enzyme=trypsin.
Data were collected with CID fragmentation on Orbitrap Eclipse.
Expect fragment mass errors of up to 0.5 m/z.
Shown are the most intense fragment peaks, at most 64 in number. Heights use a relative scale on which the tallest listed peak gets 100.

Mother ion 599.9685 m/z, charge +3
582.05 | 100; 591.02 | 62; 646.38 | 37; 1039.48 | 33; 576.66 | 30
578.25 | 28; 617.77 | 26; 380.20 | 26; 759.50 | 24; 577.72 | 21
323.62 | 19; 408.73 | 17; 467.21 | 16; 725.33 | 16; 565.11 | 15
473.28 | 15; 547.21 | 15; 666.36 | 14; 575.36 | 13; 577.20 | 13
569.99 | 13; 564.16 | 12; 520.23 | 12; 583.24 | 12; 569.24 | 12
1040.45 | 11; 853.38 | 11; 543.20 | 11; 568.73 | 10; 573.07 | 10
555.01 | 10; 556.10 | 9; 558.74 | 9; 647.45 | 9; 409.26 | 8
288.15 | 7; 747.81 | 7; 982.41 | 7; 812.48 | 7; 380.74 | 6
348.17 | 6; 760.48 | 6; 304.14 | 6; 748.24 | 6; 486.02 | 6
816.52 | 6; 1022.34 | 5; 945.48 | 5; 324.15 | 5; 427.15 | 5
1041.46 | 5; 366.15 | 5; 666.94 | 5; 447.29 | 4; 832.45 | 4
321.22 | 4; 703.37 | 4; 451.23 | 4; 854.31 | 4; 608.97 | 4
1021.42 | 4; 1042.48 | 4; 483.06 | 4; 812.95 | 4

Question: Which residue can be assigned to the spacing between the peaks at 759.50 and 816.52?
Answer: For a gap of 57.02, the match is glycine (G), with residue mass 57.02.

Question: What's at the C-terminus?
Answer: Arginine, R.

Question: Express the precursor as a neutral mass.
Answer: 1796.884 Da, the result of (m/z minus 1.00728) times 3.

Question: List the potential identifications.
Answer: [+304.2071]-AAQAIGEQEEYER - 99%

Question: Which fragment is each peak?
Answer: 646.38: b4 | 1039.48: y8 | 576.66: y9 2+ | 578.25: y4-H2O | 759.50: b5 | 408.73: b6 2+ | 467.21: y3 | 725.33: y5 | 473.28: b7 2+ | 666.36: b10 2+ | 575.36: b3 | 520.23: y8 2+ | 1040.45: y8 13C | 853.38: y6 | 647.45: b4 13C | 747.81: b11 2+ | 982.41: y7 | 812.48: b12 2+ | 760.48: b5 13C | 304.14: y2 | 816.52: b6 | 945.48: b7 | 427.15: y6 2+ | 447.29: b2 | 854.31: y6 13C | 1021.42: y8-H2O